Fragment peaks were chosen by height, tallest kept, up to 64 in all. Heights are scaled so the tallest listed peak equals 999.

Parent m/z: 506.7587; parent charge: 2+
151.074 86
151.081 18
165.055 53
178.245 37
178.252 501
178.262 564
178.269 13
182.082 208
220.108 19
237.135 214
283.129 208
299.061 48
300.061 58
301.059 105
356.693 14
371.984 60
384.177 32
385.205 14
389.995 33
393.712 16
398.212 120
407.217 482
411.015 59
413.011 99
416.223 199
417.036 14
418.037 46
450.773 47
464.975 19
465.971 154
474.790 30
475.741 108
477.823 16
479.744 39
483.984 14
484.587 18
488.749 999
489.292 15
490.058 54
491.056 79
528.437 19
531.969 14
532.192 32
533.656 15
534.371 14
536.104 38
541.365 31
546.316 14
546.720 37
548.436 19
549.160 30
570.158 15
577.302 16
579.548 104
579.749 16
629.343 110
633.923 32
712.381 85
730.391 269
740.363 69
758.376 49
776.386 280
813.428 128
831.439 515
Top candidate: VHPPPTTTY (prob. 0.99)
Modified residues: none | Elemental formula: C47H69N11O14 | Monoisotopic mass: 1011.5025 Da | Mass error: +0.3 ppm | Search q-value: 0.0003 | From protein: GPI-anchor transamidase component PIGT (PIGT, Q969N2) | Residues: 296-304 | Neutral mass: 1011.503 Da | Residues the ladder does not order: V1-H2, P3-T6
Fragment matches:
| m/z | ion |
|---|---|
| 831.439 | b8 |
| 407.217 | b8-H2O++ |
| 776.386 | y7 |
| 730.391 | b7 |
| 237.135 | b2 |
| 182.082 | y1 |
| 283.129 | y2 |
| 416.223 | b8++ |
| 813.428 | b8-H2O |
| 629.343 | b6 |
| 712.381 | b7-H2O |
| 758.376 | y7-H2O |
| 384.177 | y3 |
| 356.693 | b7-H2O++ |

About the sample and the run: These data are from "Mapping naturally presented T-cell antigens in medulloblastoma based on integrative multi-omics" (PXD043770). The material is from Homo sapiens. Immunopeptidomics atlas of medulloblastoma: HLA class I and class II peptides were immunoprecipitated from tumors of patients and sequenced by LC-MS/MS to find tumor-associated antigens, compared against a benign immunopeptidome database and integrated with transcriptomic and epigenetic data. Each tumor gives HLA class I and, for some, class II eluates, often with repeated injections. Protease: none. MS/MS on Orbitrap Fusion Lumos, fragmentation by CID.